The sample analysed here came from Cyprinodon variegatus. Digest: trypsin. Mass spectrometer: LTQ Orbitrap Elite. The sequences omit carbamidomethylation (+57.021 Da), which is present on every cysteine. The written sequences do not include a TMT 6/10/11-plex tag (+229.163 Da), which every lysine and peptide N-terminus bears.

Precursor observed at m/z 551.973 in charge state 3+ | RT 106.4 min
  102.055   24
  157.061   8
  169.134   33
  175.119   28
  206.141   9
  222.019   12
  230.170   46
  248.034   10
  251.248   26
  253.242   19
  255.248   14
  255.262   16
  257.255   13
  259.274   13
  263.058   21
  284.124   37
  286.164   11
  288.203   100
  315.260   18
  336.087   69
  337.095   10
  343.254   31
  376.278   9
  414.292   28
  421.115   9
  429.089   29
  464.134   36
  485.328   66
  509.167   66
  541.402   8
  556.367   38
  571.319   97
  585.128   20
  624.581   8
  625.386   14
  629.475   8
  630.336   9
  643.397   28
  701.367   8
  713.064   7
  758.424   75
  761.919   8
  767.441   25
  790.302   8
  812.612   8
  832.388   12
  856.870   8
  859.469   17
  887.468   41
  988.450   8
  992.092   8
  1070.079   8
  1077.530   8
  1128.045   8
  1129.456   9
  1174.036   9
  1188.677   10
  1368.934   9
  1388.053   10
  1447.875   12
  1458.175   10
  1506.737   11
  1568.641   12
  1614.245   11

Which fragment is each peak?
immonium E at 102.055, y1 at 175.119, whole tag at 230.170, internal PAD at 284.124, y5^2+ at 286.164, y2 at 288.203, a1 at 315.260, b1 at 343.254, b2 at 414.292, b3 at 485.328, b4 at 556.367, y5 at 571.319, b5-H2O at 625.386, b5 at 643.397, b6 at 758.424, y7 at 767.441, a7 at 859.469, b7 at 887.468

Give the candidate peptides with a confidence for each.
IAAASDEPVPADLR
Conf.: confident

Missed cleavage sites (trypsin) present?
None present.

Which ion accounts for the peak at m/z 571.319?
The annotation at m/z 571.319 is y5, which stands for the last 5 residues (PADLR), charge 1+.

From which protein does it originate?
long-chain-fatty-acid--CoA ligase (A0A3Q2E6S1), residues 209 to 222.

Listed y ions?
y1, y2, y5 and y7.